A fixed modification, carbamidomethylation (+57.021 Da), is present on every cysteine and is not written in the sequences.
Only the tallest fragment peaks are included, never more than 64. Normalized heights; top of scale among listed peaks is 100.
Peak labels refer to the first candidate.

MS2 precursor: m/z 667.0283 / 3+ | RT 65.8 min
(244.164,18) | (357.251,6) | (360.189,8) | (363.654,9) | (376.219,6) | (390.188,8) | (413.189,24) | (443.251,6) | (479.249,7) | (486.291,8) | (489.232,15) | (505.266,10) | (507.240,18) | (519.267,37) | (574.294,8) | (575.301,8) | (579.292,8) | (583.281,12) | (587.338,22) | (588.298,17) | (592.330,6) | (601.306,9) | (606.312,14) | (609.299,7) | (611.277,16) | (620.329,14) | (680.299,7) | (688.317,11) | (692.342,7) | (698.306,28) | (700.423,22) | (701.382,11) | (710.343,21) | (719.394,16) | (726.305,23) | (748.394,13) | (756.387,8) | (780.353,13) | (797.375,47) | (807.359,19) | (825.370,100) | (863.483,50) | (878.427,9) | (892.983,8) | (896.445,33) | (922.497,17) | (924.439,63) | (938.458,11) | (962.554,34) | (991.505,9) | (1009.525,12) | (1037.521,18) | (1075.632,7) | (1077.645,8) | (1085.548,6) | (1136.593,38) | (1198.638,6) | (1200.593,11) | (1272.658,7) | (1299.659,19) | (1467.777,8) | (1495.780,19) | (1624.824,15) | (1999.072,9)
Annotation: 244.164 -> y(2) +PK, 357.251 -> y(3) +I, 486.291 -> y(4) +E, 587.338 -> y(5) +T, 700.423 -> y(6) +L, 863.483 -> y(7) +Y, 962.554 -> y(8) +V, 1075.632 -> y(9) +I, 892.983 -> y(15) 2+, 688.317 -> b(6), 825.370 -> b(7) +H, 413.189 -> b(7) 2+, 924.439 -> b(8) +V, 1037.521 -> b(9) +I, 519.267 -> b(9) 2+, 1136.593 -> b(10) +V, 1299.659 -> b(11) +Y, 807.359 -> b(7)-H2O, 1495.780 -> b(13)-H2O, 748.394 -> b(13)-H2O 2+, 1624.824 -> b(14)-H2O, 797.375 -> a(7), 896.445 -> a(8), 1009.525 -> a(9), 1999.072 -> precursor, 376.219 -> internal-IVY, 507.240 -> internal-YLTE
Best match: VDTKEDHVIVYLTEIPK
Probability correct: 0.50
Alternatives: VDTKEDHVLVYLTEIPK (confidence 0.50)
The sequence fits with Ile and with Leu.

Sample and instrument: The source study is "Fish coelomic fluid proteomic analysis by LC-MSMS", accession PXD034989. The peptides come from proteins digested with trypsin. What were the spectra measured on? timsTOF Pro.